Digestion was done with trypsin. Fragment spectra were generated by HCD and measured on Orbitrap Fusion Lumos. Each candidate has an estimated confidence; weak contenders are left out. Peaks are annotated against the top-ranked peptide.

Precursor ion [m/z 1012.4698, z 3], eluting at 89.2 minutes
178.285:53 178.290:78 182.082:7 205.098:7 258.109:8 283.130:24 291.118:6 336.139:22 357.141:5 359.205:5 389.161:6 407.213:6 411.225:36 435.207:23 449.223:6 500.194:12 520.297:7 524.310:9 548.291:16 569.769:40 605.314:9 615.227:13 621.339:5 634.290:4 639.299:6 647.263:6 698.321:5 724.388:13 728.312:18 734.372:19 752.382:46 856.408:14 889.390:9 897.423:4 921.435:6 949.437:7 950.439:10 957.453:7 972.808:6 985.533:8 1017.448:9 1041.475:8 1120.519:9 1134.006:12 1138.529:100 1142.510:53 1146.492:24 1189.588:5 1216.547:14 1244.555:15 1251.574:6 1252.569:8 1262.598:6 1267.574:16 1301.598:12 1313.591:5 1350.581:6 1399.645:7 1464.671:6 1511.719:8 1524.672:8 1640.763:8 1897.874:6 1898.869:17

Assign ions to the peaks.
* 182.08 = y1
* 283.13 = y2
* 411.23 = y3
* 524.31 = y4
* 897.42 = y7
* 1041.48 = y9
* 1138.53 = y10
* 569.77 = y10^2
* 1267.57 = y11
* 634.29 = y11^2
* 698.32 = y12^2
* 1524.67 = y13
* 1142.51 = y19^2
* 1244.56 = y21^2
* 205.10 = b2
* 336.14 = b3
* 435.21 = b4
* 548.29 = b5
* 605.31 = b6
* 752.38 = b7
* 1251.57 = b11
* 1511.72 = b13
* 1640.76 = b14
* 1897.87 = b16
* 1120.52 = y10-H2O
* 1134.01 = y19-NH3^2
* 734.37 = b7-H2O
* 407.21 = a4
* 520.30 = a5
* 724.39 = a7
* 258.11 = EQ internal
* 357.14 = PGSD internal
* 500.19 = PC(cam)NQ internal
* 615.23 = PGSDEE internal
* 647.26 = PC(cam)NQF internal
* 1252.57 = b11 iso1

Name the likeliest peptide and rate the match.
1) GFMVLGFPC(cam)NQFLEQEPGSDEEIKTY - 99%

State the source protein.
Thioredoxin/glutathione peroxidase BtuE (btuE, P06610), residues 57 to 82.

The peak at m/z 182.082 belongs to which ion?
For m/z 182.082, the assignment is y1: the last residue (Y), charge 1+.

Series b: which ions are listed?
b2, b3, b4, b5, b6, b7, b11, b13, b14 and b16.